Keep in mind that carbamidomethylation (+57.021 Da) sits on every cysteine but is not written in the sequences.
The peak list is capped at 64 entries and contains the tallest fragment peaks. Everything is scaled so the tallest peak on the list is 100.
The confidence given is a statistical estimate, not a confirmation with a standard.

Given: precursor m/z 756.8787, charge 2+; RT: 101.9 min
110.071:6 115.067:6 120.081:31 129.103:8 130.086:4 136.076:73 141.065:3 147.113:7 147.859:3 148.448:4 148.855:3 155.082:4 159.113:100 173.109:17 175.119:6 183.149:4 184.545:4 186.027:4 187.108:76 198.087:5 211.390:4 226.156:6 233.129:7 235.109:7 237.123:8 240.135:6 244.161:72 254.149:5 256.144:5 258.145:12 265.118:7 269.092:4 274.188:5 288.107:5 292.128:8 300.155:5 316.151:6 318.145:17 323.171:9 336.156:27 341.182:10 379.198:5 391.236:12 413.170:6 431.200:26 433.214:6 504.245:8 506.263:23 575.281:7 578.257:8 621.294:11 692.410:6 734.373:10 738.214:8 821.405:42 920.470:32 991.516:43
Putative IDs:
* SVATYAVSLDDFPK - 99%
Modifications: none; Molecular formula: C69H105N15O23; Calculated mass: 1511.7508 Da; Backbone bonds with an ion: 11 of 13; Cleavage: one end was not made by the enzyme; Residues the ladder does not order: S1-V2, T4-Y5
Annotation: 147.113 y1, 244.161 y2, 391.236 y3, 506.263 y4, 621.294 y5, 734.373 y6, 821.405 y7, 920.470 y8, 991.516 y9, 187.108 b2, 258.145 b3, 129.103 y1-H2O, 130.086 y1-NH3, 226.156 y2-H2O, 240.135 b3-H2O, 341.182 b4-H2O, 504.245 b5-H2O, 575.281 b6-H2O, 159.113 a2, 235.109 YA internal, 237.123 TY-CO internal, 265.118 TY internal, 316.151 SLD internal, 318.145 ATY-H2O internal, 336.156 ATY internal, 120.081 immonium F, 136.076 immonium Y

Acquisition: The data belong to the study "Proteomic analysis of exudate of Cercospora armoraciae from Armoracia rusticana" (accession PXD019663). Biological source: Cercospora armoraciae. Sample conditions: material: hyphal exudate droplets; medium: potato dextrose agar; time: 20 days growth. The protease here was trypsin. The mass spectrometer used for acquisition was Orbitrap Fusion Lumos.